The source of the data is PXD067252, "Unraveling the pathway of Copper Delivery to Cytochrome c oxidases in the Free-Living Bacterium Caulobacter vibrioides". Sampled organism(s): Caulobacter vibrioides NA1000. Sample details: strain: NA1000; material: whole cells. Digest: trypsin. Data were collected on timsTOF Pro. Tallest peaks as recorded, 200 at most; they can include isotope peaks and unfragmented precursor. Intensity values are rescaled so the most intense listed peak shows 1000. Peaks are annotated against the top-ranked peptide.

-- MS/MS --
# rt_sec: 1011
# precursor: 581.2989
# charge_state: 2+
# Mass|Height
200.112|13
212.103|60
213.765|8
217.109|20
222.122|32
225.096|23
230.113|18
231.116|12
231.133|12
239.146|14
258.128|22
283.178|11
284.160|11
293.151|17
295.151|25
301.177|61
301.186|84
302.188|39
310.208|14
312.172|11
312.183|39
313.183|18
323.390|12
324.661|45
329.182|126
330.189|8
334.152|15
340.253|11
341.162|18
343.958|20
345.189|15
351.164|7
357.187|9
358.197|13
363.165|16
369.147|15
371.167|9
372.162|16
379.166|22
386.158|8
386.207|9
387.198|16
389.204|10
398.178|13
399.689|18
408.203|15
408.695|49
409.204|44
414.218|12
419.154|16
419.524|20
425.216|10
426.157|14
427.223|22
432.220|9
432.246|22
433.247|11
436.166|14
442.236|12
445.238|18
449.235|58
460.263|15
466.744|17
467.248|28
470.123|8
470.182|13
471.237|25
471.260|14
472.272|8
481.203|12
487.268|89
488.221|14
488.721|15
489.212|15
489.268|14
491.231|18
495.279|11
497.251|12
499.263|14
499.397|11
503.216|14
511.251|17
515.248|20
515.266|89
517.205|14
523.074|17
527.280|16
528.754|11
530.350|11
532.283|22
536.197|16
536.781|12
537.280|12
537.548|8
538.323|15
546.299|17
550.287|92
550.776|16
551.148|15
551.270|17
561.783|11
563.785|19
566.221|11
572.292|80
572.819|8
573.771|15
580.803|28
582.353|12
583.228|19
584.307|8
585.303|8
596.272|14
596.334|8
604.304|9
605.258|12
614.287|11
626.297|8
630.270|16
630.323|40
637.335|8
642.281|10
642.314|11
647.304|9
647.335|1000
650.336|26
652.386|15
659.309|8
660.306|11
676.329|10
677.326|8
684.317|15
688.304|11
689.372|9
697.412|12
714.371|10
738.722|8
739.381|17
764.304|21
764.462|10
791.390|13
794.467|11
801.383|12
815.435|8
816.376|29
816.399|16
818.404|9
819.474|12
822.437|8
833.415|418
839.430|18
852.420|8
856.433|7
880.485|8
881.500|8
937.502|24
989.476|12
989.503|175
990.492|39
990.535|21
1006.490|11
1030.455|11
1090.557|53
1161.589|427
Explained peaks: y(2) +HR at 312.183 | y(3) +H at 449.235 | y(4) +T at 550.287 | y(5) +P at 647.335 | y(6) +W at 833.415 | y(7)^2 +V at 466.744 | y(8) +G at 989.503 | y(9) +T at 1090.557 | b(3) +ATG at 230.113 | b(4) +V at 329.182 | b(5) +W at 515.266 | y(2)-NH3 at 295.151 | y(4)-H2O at 532.283 | y(5)-NH3 at 630.323 | y(6)-NH3 at 816.399 | y(6)-H2O^2 at 408.203 | y(6)-NH3^2 at 408.695 | y(9)-H2O^2 at 536.781 | b(3)-H2O at 212.103 | b(5)-H2O at 497.251 | a(4) at 301.186 | a(5) at 487.268 | precursor-H2O^2 at 572.292 | precursor at 1161.589 | a(4) 13C at 302.188 | y(9)-H2O^2 13C at 537.280
Peptide matches:
* ATGVWPTHHR (99%)
PTMs: none
Elemental formula: C52H76N18O13
Precursor mass error: -0.6 ppm
Cleavage: one end was not made by the enzyme
Order taken from the database: H9-R10